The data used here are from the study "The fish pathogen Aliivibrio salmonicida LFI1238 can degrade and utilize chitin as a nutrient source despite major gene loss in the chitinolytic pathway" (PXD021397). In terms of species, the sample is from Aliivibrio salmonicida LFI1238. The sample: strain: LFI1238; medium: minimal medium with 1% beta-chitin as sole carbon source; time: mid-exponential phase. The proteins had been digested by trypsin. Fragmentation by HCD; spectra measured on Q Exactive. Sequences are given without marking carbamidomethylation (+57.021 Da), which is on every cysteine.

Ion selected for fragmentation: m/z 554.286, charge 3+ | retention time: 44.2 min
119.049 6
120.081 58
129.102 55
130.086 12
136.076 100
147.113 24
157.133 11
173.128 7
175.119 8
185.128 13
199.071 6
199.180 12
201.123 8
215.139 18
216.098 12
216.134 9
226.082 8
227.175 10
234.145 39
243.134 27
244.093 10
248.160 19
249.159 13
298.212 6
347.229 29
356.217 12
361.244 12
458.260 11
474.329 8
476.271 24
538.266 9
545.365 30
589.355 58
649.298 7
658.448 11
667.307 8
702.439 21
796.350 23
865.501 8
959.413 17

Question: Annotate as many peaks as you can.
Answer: {"y1+": 147.113, "y2+": 234.145, "y3+": 347.229, "y4+": 476.271, "y5+": 589.355, "y6+": 702.439, "y7+": 865.501, "b4+": 538.266, "b5+": 667.307, "b6+": 796.350, "b7+": 959.413, "y1-H2O+": 129.102, "y1-NH3+": 130.086, "y2-H2O+": 216.134, "y4-H2O+": 458.260, "b5-H2O+": 649.298, "internal-LS-CO": 173.128, "internal-IL-CO": 199.180, "internal-LS": 201.123, "internal-LE-CO": 215.139, "internal-IL": 227.175, "internal-LE": 243.134, "internal-ILE": 356.217, "immonium F": 120.081, "immonium Y": 136.076}

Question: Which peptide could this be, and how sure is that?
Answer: KFFDEEYILELSK - 99%
Likely also present: NELKQEDFLALLTK [z=3] - b2+ 244.093, y2+ 248.160, y3+ 361.244, y4+ 474.329, y5+ 545.365, y6+ 658.448